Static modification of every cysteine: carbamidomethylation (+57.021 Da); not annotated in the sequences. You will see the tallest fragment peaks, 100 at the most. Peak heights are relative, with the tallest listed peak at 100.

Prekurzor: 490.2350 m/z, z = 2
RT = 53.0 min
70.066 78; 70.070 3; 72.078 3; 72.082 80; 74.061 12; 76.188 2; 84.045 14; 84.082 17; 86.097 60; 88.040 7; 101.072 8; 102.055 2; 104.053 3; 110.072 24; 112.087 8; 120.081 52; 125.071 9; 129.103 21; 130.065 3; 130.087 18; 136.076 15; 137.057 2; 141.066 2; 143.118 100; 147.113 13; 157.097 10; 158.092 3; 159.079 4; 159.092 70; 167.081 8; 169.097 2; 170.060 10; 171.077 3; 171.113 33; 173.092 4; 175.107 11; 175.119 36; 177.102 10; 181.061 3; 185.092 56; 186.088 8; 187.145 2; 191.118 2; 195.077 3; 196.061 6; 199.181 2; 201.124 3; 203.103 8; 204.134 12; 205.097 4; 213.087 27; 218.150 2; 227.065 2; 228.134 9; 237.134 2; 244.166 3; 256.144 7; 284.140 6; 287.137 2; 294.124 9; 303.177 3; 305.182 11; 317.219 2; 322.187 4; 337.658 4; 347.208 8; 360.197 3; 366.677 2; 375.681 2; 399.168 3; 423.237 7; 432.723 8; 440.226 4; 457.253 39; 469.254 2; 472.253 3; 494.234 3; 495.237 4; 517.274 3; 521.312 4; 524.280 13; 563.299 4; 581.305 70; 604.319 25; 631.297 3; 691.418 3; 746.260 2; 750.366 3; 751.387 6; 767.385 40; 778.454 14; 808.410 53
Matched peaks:
- 70.066: P immonium
- 74.061: T immonium
- 88.040: a(1)
- 112.087: R-NH3 immonium
- 120.081: F immonium
- 158.092: y(1)-NH3
- 159.092: W immonium
- 175.119: y(1)
- 185.092: a(2)
- 195.077: b(2)-H2O
- 213.087: b(2)
- 322.187: y(2)
- 375.681: y(6)-NH3^2
- 399.168: b(3)
- 423.237: y(3)
- 432.723: y(7)^2
- 524.280: y(4)
- 563.299: y(5)-H2O
- 581.305: y(5)
- 750.366: y(6)-NH3
- 767.385: y(6)
Peptide matches:
1. DPWGTTFR - very high, 99%
Calculated monoisotopic mass: 978.4559 Da
Explained intensity: 39%
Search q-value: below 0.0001
Order not fixed by the main ion series: none

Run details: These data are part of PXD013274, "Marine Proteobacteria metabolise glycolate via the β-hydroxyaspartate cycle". The sample comes from Paracoccus denitrificans PD1222. The sample: strain: PD1222; material: cells; time: mid-exponential phase; extract: SDS lysate, tryptic peptides (SP3). The protease here was trypsin. The instrument was Q Exactive.